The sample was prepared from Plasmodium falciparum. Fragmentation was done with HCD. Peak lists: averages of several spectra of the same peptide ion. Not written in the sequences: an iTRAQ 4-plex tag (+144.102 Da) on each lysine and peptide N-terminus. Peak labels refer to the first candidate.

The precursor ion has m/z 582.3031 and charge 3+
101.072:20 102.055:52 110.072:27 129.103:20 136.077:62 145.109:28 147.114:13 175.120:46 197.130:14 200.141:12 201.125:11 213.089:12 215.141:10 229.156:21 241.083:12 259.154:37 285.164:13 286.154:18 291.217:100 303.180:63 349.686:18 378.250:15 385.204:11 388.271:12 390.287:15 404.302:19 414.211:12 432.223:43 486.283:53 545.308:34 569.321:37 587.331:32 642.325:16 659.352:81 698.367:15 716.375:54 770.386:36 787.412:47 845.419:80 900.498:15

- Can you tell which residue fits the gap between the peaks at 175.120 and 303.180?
  The spacing of 128.060 matches glutamine (Q), whose residue mass is 128.059.

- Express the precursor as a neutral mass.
  It is 1743.887 Da, since (m/z − 1.00728) × 3 gives that value.

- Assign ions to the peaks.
  Imm-Q 101.072
Imm-E 102.055
whole tag 145.109
y1 175.120
b1 259.154
y2-H2O 285.164
y2-NH3 286.154
y2 303.180
y6-H2O++ 385.204
y3-H2O 414.211
y3 432.223
b3 486.283
y4 545.308
b4-H2O 569.321
b4 587.331
y5-NH3 642.325
y5 659.352
b5-H2O 698.367
b5 716.375
y6-NH3 770.386
y6 787.412
b6 845.419
y7 900.498

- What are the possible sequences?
  NINTEELQNLEQR
Reliability: 0.99

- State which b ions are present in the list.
  b1, b3, b4, b5 and b6.

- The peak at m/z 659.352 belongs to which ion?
  m/z 659.352 corresponds to y5, i.e. the last 5 residues (NLEQR), charge 1+.